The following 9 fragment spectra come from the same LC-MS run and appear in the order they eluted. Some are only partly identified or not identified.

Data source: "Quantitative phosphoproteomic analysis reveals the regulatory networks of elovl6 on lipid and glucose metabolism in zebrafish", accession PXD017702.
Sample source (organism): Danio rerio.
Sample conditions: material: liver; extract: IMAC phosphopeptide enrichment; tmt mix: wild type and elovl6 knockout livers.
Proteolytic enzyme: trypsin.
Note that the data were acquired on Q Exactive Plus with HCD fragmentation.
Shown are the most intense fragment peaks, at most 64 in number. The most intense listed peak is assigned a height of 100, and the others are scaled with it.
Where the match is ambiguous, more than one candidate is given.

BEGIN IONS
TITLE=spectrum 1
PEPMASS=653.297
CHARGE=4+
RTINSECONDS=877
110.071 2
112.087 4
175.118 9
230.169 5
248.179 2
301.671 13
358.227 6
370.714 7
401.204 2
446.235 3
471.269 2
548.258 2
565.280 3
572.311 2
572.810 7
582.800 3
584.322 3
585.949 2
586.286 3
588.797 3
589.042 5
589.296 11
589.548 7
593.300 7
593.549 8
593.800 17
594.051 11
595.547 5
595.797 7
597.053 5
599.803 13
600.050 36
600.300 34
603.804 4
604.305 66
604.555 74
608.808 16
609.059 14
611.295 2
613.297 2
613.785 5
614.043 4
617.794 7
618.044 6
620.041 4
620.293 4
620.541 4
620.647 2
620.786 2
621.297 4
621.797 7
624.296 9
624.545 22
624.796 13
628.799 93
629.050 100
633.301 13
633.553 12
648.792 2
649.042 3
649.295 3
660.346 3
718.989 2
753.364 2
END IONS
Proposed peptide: [TMT6plex]-QPERPS[Phospho]SRTS[Phospho]QYSDRPSSR
Match confidence: 20%
Not ruled out: [TMT6plex]-QPERPSS[Phospho]RTS[Phospho]QYSDRPSSR 20%; [TMT6plex]-QPERPS[Phospho]S[Phospho]RTSQYSDRPSSR 10%; [TMT6plex]-QPERPSS[Phospho]RT[Phospho]SQYSDRPSSR 5%
The site of the modification is ambiguous.
Measured neutral mass: 2609.159 Da
What each peak is (first sequence):
  175.118 y_1 +R
  446.235 y_4 +PSS
  301.671 y_5^2 +R
  548.258 y_9^2
  358.227 b_1 +[TMT6plex]-Q
  584.322 b_3 +PE
  370.714 b_4^2 +R
  628.799 precursor-H3PO4^4
  648.792 precursor-H2O^4
  649.042 precursor-NH3^4
  112.087 Imm-R-NH3
  230.169 whole tag
  629.050 precursor-H3PO4^4+i
  649.295 precursor-NH3^4+i

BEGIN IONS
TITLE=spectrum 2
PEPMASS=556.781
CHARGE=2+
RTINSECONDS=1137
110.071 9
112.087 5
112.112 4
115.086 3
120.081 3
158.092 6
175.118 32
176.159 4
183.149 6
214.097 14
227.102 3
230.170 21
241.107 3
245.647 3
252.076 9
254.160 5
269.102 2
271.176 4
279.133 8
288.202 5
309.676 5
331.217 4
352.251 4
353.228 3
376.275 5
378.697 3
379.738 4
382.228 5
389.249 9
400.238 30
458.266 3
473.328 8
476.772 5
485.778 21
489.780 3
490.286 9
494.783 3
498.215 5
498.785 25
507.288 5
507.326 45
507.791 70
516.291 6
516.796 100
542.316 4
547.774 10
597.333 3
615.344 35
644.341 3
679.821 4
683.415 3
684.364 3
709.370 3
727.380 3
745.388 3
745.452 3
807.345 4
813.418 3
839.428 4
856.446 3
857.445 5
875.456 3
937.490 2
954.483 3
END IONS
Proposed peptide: [TMT6plex]-TS[Phospho]PETLR
Match confidence: 98%
Formula: C41[13C]4H79N11[15N]O18P; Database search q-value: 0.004; Measured neutral mass: 1111.547 Da
What each peak is:
  175.118 y_1 +R
  288.202 y_2 +L
  389.249 y_3 +T
  615.344 y_5 +PE
  331.217 b_1 +[TMT6plex]-T
  498.215 b_2 +S[Phospho]
  158.092 y_1-NH3
  271.176 y_2-NH3
  597.333 y_5-H2O
  684.364 y_6-H3PO4
  400.238 b_2-H3PO4
  727.380 b_5-H3PO4
  807.345 b_5-H2O
  507.791 precursor-H3PO4^2
  547.774 precursor-H2O^2
  112.087 Imm-R-NH3
  230.170 whole tag

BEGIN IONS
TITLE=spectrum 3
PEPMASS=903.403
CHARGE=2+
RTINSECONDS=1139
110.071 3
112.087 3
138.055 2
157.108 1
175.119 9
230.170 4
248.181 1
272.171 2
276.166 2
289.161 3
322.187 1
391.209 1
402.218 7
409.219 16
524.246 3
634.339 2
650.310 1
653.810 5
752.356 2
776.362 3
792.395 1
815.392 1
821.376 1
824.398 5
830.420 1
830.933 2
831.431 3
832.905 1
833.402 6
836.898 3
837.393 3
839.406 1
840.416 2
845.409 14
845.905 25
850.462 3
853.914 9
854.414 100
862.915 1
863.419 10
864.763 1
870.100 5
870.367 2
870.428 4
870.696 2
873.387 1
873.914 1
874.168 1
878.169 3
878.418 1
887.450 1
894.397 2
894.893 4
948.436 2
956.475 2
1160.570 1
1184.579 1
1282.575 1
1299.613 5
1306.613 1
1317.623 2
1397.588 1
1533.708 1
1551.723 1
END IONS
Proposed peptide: [TMT6plex]-GDSQRNS[Phospho]VEDSFR
Match confidence: 99%
Formula: C67[13C]4H114N22[15N]O30P; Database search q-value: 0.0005; Measured neutral mass: 1804.791 Da
What each peak is:
  175.119 y_1 +R
  322.187 y_2 +F
  409.219 y_3 +S
  524.246 y_4 +D
  752.356 y_6 +VE
  402.218 b_2 +[TMT6plex]-GD
  887.450 b_6
  1397.588 b_10
  157.108 y_1-H2O
  391.209 y_3-H2O
  821.376 y_7-H3PO4
  1306.613 y_11-H3PO4
  653.810 y_11-H3PO4^2
  870.428 b_6-NH3
  956.475 b_7-H3PO4
  1184.579 b_9-H3PO4
  1299.613 b_10-H3PO4
  650.310 b_10-H3PO4^2
  1533.708 b_12-H3PO4
  854.414 precursor-H3PO4^2
  894.397 precursor-H2O^2
  894.893 precursor-NH3^2
  112.087 Imm-R-NH3
  230.170 whole tag

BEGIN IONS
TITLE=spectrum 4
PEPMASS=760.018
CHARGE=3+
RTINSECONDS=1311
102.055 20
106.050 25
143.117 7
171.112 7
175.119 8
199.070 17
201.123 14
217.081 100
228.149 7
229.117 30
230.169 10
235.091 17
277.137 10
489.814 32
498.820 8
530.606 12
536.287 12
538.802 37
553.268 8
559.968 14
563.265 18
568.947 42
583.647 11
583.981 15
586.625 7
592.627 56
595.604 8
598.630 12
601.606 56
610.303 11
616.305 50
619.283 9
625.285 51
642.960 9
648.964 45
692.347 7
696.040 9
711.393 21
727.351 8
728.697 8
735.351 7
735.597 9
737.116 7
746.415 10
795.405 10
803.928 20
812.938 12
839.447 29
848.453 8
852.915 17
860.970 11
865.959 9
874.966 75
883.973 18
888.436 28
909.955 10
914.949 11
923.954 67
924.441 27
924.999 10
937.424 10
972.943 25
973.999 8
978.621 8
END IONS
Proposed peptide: [TMT6plex]-S[Phospho]RPK[TMT6plex]S[Phospho]PEATDDAAVES
Match confidence: 95%
Formula: C83[13C]8H152N22[15N]2O39P2; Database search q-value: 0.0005; Measured neutral mass: 2277.032 Da
What each peak is:
  106.050 y_1 +S
  235.091 y_2 +E
  553.268 b_2 +[TMT6plex]-S[Phospho]R
  277.137 b_2^2
  937.424 b_12^2
  972.943 b_13^2 +A
  217.081 y_2-H2O
  228.149 b_2-H3PO4^2
  538.802 b_5-H3PO4^2
  795.405 b_10-H3PO4^2
  852.915 b_11-H3PO4^2
  888.436 b_12-H3PO4^2
  923.954 b_13-H3PO4^2
  727.351 precursor-H3PO4^3
  102.055 Imm-E
  230.169 whole tag

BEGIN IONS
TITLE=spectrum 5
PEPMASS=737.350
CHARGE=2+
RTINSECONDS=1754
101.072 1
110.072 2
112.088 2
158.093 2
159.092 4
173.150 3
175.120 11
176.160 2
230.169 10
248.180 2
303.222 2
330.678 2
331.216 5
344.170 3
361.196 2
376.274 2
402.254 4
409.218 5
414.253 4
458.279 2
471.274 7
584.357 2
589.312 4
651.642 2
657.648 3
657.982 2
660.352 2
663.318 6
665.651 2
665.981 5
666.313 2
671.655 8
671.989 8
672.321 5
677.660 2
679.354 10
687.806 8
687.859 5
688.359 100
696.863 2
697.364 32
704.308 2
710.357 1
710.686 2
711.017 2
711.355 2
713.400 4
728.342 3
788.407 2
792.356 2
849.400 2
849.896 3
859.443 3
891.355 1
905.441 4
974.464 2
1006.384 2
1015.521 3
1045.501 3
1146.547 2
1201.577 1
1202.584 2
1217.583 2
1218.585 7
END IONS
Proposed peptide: [TMT6plex]-TAS[Phospho]LESSQWR
Match confidence: 99%
Formula: C57[13C]4H98N16[15N]O23P; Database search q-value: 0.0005; Measured neutral mass: 1472.685 Da
What each peak is:
  175.120 y_1 +R
  361.196 y_2 +W
  663.318 y_5 +SSQ
  792.356 y_6 +E
  905.441 y_7 +L
  331.216 b_1 +[TMT6plex]-T
  402.254 b_2 +A
  158.093 y_1-NH3
  344.170 y_2-NH3
  974.464 y_8-H3PO4
  1045.501 y_9-H3PO4
  471.274 b_3-H3PO4
  584.357 b_4-H3PO4
  713.400 b_5-H3PO4
  1015.521 b_8-H3PO4
  303.222 a_1
  688.359 precursor-H3PO4^2
  728.342 precursor-H2O^2
  112.088 Imm-R-NH3
  159.092 Imm-W
  230.169 whole tag

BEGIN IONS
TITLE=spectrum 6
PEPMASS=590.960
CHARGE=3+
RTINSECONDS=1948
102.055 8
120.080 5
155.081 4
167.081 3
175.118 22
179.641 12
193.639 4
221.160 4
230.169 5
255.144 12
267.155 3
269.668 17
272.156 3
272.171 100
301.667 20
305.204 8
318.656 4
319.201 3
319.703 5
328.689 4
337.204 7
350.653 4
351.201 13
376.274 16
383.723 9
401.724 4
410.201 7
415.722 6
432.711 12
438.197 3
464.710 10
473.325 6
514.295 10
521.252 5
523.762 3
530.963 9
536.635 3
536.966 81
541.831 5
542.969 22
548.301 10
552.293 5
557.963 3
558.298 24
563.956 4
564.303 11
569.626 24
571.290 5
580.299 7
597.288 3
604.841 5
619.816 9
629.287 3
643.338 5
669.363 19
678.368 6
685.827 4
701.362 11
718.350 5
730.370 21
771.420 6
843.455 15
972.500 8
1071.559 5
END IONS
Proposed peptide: [TMT6plex]-RM[Oxidation]S[Phospho]VELSELEPR
Match confidence: 99%
Formula: C68[13C]4H125N19[15N]O27PS; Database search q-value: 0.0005; Measured neutral mass: 1769.858 Da
What each peak is:
  175.118 y_1 +R
  272.171 y_2 +P
  514.295 y_4 +LE
  643.338 y_5 +E
  730.370 y_6 +S
  843.455 y_7 +L
  972.500 y_8 +E
  1071.559 y_9 +V
  193.639 b_1^2 +[TMT6plex]-R
  267.155 b_2^2 +M[Oxidation]
  350.653 b_3^2 +S[Phospho]
  464.710 b_5^2 +VE
  521.252 b_6^2 +L
  629.287 b_8^2 +SE
  685.827 b_9^2 +L
  255.144 y_2-NH3
  301.667 b_3-H3PO4^2
  351.201 b_4-H3PO4^2
  415.722 b_5-H3PO4^2
  580.299 b_8-H3PO4^2
  701.362 b_10-H3PO4^2
  558.298 precursor-H3PO4^3
  569.626 precursor-CH4SO^3
  102.055 Imm-E
  230.169 whole tag

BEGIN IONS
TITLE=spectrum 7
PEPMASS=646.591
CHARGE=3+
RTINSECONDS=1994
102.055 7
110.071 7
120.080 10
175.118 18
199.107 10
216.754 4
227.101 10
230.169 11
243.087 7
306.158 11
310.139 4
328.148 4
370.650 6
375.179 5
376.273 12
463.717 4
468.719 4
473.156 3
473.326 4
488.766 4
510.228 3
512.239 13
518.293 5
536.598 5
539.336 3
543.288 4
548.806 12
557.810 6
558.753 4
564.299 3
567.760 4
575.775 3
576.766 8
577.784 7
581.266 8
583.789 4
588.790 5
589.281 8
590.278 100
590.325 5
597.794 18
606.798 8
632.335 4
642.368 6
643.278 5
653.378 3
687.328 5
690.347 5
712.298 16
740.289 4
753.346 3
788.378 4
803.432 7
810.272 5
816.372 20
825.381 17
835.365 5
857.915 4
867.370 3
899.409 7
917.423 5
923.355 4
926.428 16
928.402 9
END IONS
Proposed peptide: [TMT6plex]-MGGDPETLS[Phospho]MHS[Phospho]MR
Match confidence: 99%
Formula: C69[13C]4H123N20[15N]O30P2S3; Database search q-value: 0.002; Measured neutral mass: 1936.751 Da
What each peak is:
  175.118 y_1 +R
  306.158 y_2 +M
  473.156 y_3 +S[Phospho]
  590.278 b_4
  687.328 b_5 +P
  816.372 b_6 +E
  917.423 b_7 +T
  375.179 y_3-H3PO4
  512.239 y_4-H3PO4
  643.278 y_5-H3PO4
  810.272 y_6-H3PO4
  923.355 y_7-H3PO4
  740.289 y_13-H3PO4^2
  899.409 b_7-H2O
  788.378 a_6
  310.139 int(PET-H2O)
  328.148 int(PET)
  102.055 Imm-E
  110.071 Imm-H
  230.169 whole tag

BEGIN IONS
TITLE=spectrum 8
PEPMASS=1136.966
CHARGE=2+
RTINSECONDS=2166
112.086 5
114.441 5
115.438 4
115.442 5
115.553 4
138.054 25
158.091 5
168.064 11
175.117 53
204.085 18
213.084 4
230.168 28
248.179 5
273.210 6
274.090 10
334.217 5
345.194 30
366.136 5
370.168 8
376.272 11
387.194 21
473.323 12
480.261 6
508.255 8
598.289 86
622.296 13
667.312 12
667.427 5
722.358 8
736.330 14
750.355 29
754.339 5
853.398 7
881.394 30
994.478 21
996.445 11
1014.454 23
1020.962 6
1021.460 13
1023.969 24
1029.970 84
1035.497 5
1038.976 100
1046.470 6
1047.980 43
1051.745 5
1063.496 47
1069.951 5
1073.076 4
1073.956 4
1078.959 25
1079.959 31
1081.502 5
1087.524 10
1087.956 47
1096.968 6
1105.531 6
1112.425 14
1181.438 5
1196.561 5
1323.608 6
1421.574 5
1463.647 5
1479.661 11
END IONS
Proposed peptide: [TMT6plex]-DYNQMIS[Phospho]PYSS[Phospho]PNPDR
Match confidence: 95%
Formula: C88[13C]4H140N23[15N]O37P2S; Measured neutral mass: 2271.917 Da
What each peak is:
  175.117 y_1 +R
  387.194 y_3 +PD
  598.289 y_5 +PN
  1112.425 y_9
  345.194 b_1 +[TMT6plex]-D
  508.255 b_2 +Y
  622.296 b_3 +N
  750.355 b_4 +Q
  881.394 b_5 +M
  994.478 b_6 +I
  158.091 y_1-NH3
  370.168 y_3-NH3
  667.312 y_6-H3PO4
  754.339 y_7-H3PO4
  1014.454 y_9-H3PO4
  1063.496 b_7-H3PO4
  1323.608 b_9-H3PO4
  480.261 a_2
  722.358 a_4
  853.398 a_5
  1087.956 precursor-H3PO4^2
  213.084 int(PD)
  112.086 Imm-R-NH3
  230.168 whole tag

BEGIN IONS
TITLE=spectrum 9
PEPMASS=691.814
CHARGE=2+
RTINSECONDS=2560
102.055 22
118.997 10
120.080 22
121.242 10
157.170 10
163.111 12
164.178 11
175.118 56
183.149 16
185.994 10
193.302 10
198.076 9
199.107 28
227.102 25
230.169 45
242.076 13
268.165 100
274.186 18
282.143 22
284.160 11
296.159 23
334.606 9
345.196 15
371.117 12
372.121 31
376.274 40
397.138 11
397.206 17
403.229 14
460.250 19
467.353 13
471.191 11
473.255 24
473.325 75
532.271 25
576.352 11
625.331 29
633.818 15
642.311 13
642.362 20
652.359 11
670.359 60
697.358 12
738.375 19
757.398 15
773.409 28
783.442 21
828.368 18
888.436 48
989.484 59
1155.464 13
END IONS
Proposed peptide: [Acetyl]-AS[Phospho]LTDQLEEVR
Match confidence: 99%
Formula: C54H92N15O25P; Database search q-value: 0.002; Measured neutral mass: 1381.613 Da
What each peak is:
  175.118 y_1 +R
  274.186 y_2 +V
  403.229 y_3 +E
  532.271 y_4 +E
  773.409 y_6 +QL
  888.436 y_7 +D
  989.484 y_8 +T
  296.159 b_3-H3PO4
  397.206 b_4-H3PO4
  102.055 Imm-E